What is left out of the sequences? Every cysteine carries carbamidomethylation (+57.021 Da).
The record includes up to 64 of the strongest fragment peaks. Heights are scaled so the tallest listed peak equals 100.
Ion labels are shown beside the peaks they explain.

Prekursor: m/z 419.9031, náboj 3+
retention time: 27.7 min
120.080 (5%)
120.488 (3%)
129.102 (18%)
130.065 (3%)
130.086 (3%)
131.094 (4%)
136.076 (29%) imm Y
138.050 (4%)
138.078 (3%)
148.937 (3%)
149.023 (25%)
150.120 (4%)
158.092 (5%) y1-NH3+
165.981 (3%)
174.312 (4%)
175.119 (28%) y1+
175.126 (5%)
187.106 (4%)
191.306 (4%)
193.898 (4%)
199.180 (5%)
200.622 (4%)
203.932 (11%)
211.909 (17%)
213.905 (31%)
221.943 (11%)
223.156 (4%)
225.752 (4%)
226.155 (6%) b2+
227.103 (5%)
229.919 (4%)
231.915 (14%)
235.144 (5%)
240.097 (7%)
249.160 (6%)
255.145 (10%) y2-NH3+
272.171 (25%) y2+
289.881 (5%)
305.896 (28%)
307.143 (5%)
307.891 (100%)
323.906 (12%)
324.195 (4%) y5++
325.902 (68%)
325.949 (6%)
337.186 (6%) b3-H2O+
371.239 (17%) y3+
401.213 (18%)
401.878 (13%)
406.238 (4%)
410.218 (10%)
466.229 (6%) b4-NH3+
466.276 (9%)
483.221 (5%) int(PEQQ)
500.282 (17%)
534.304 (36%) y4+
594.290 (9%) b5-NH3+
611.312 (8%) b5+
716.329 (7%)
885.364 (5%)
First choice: KPEQQLYVPR
Match probability: 99%
Competing matches: none
Theoretical neutral mass: 1256.6877 Da
Precursor error: -0.2 ppm
Explained intensity: 27%
Bond coverage: 6 of 9
Observed mass: 1256.687 Da

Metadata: Protease: trypsin. The instrument used was Orbitrap Fusion.